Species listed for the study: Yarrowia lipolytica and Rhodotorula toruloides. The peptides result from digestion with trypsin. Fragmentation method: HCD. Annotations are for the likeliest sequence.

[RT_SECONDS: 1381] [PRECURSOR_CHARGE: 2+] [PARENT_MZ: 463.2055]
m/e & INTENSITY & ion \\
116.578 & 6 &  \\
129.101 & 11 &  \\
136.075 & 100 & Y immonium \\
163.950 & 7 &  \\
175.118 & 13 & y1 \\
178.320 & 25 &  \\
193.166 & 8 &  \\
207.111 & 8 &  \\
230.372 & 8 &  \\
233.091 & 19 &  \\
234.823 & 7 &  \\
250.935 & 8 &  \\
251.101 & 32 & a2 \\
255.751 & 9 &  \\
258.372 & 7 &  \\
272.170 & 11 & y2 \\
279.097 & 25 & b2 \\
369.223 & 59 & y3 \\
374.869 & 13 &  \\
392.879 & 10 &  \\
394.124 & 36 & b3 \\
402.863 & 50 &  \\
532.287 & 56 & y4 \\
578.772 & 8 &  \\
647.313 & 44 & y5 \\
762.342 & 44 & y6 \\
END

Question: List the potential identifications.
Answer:
1. YDDYPPR [confident, 99%]

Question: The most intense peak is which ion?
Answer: m/z 136.075 is Y immonium: the immonium ion of tyrosine.

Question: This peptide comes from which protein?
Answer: BY PROTMAP: gi|472582411|gb|EMS20097.1| transformer-SR ribonucleoprotein [Rhodosporidium toruloides NP11] gi|647402461|emb|CDR48717.1| RHTO0S19e03136g1_1 [Rhodosporidium toruloides] (FGENESH: predicted gene_13.265, A0A0K3CLN8, Rhodotorula toruloides), residues 210 to 216.